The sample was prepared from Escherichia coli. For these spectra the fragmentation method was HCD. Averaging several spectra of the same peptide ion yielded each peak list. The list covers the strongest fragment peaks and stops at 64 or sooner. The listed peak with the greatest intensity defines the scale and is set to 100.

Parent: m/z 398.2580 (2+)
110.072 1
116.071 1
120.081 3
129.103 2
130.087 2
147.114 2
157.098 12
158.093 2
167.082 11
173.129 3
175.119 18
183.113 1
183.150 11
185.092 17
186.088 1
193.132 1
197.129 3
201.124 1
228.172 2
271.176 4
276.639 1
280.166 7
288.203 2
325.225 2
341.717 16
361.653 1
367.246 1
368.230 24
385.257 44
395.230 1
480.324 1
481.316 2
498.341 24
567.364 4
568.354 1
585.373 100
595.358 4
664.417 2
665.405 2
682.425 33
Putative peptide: IPSLPLR
Certainty: leaning
Next best: LPSLPLR [doubtful]
What each peak is under the best match:
157.098	int(PS-CO)
158.093	y1-NH3
167.082	int(PS-H2O)
173.129	int(SL-CO)
175.119	y1
183.113	int(SL-H2O)
183.150	a2
185.092	int(PS)
193.132	b2-H2O
201.124	int(SL)
271.176	y2-NH3
280.166	b3-H2O
288.203	y2
341.717	y6++
367.246	y3-H2O
368.230	y3-NH3
385.257	y3
395.230	int(PSLP)
480.324	y4-H2O
481.316	y4-NH3
498.341	y4
567.364	y5-H2O
585.373	y5
664.417	y6-H2O
665.405	y6-NH3
682.425	y6